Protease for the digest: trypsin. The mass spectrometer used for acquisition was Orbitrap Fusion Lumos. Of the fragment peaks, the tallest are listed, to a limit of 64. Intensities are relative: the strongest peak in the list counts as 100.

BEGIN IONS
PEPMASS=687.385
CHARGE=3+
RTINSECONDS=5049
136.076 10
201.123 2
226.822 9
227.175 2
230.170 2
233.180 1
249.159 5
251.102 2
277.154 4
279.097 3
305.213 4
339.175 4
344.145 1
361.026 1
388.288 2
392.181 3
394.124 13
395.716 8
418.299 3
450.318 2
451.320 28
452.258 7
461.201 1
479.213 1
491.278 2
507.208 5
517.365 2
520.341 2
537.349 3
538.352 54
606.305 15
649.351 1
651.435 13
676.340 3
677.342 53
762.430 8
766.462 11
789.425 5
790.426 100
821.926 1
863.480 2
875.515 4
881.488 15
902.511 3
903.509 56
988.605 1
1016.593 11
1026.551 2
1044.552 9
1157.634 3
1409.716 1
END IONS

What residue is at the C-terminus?
It is lysine (K).

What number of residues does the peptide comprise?
The peptide is 13 residues long.

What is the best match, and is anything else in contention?
#1 (+304.21)-GEDALIIYDDLSK(+304.21)	0.99

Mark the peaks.
136.08 → imm Y
201.12 → internal-LS
227.18 → internal-LI
249.16 → internal-IY-28
251.10 → internal-YD-28
277.15 → internal-IY
279.10 → internal-YD
305.21 → tag ion
344.15 → internal-DDL
392.18 → internal-IYD
394.12 → internal-YDD
451.32 → y1
491.28 → b2
507.21 → internal-IYDD
520.34 → y2-18
538.35 → y2
606.31 → b3
649.35 → a4
651.44 → y3
677.34 → b4
762.43 → a5
766.46 → y4
790.43 → b5
863.48 → y5-18
875.52 → a6
881.49 → y5
903.51 → b6
988.61 → a7
1016.59 → b7
1026.55 → y6-18
1044.55 → y6
1157.63 → y7
1409.72 → b10

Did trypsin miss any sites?
None.